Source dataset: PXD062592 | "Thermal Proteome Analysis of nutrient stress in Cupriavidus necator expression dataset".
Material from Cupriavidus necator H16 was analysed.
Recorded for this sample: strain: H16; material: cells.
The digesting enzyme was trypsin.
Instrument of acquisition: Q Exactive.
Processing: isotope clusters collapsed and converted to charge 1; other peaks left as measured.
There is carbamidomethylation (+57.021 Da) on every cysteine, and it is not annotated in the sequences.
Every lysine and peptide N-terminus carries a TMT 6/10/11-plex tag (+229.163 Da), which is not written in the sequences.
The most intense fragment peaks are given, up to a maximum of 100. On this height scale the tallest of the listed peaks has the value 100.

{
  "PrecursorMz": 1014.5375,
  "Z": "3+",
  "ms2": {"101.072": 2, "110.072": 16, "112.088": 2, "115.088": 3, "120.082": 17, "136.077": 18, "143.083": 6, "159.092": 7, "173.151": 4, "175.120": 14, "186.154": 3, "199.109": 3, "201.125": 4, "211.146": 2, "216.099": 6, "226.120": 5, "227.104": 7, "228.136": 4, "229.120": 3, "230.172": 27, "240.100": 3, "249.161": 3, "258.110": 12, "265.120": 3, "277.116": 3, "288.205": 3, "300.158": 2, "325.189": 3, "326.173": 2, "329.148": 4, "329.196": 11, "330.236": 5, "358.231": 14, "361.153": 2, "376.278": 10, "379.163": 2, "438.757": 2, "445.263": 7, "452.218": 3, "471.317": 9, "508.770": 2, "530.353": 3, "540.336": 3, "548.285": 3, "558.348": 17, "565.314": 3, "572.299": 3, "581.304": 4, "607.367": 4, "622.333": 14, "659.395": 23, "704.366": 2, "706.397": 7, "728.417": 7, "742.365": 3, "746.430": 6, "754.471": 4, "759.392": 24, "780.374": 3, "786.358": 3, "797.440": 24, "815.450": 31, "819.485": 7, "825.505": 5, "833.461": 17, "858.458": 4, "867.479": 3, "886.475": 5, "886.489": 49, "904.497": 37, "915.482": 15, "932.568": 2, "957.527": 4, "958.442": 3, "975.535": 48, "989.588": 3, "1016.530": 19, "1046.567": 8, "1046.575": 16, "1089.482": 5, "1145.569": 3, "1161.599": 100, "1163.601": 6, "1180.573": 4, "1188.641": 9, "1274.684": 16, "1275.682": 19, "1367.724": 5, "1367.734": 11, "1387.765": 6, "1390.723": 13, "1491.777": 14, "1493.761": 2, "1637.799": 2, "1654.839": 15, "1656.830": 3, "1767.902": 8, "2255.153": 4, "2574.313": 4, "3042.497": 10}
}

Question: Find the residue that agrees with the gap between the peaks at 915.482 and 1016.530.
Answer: The observed gap, 101.048, agrees with the residue mass of threonine (T), 101.048.

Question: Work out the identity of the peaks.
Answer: 175.120 [y_1] | 288.205 [y_2] | 565.314 [y_4] | 622.333 [y_5] | 759.392 [y_6] | 858.458 [y_7] | 915.482 [y_8] | 1016.530 [y_9] | 508.770 [y_9++] | 1163.601 [y_10] | 1390.723 [y_12] | 1491.777 [y_13] | 1654.839 [y_14] | 358.231 [b_1] | 445.263 [b_2] | 558.348 [b_3] | 659.395 [b_4] | 746.430 [b_5] | 833.461 [b_6] | 904.497 [b_7] | 975.535 [b_8] | 1046.567 [b_9] | 1161.599 [b_10] | 1274.684 [b_11] | 1387.765 [b_12] | 548.285 [y_4-NH3] | 742.365 [y_6-NH3] | 540.336 [b_3-H2O] | 728.417 [b_5-H2O] | 815.450 [b_6-H2O] | 886.489 [b_7-H2O] | 957.527 [b_8-H2O] | 2574.313 [b_23-NH3] | 330.236 [a_1] | 530.353 [a_3] | 115.088 [internal-AA-CO] | 143.083 [internal-AA] | 201.125 [internal-SI] | 216.099 [internal-TN] | 228.136 [internal-NL] | 229.120 [internal-DI] | 258.110 [internal-AAD] | 265.120 [internal-YT] | 300.158 [internal-ADI] | 329.148 [internal-AAAD] | 361.153 [internal-YTN-H2O] | 379.163 [internal-YTN] | 101.072 [immonium Q] | 110.072 [immonium H] | 112.088 [immonium R-NH3] | 120.082 [immonium F] | 136.077 [immonium Y] | 230.172 [intact tag] | 1275.682 [b_11 isotope]

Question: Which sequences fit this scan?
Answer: QSITSSAAADIIYTNLFTGVHGNYIR
Match confidence: 99%

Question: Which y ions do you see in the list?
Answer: y1, y2, y4, y5, y6, y7, y8, y9, y10, y12, y13 and y14.